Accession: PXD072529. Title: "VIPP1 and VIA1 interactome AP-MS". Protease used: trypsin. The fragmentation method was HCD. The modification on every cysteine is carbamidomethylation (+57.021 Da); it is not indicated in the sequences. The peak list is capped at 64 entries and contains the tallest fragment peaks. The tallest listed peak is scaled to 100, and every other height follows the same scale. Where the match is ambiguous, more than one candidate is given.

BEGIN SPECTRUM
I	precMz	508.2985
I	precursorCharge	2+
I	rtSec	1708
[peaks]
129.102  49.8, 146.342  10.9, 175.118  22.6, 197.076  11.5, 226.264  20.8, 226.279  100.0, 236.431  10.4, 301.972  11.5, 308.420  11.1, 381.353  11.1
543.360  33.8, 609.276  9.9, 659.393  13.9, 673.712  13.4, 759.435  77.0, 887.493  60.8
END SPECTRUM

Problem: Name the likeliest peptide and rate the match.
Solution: KQTDALLAR
Confidence: 99%

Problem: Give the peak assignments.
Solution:
y1	175.12
y5	543.36
y7	759.44
y8	887.49

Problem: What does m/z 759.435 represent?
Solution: m/z 759.435 is identified as y7, representing the last 7 residues (TDALLAR), charge 1+.

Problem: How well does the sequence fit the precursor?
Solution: Against the calculated m/z of 508.2984, the error is +0.2 ppm.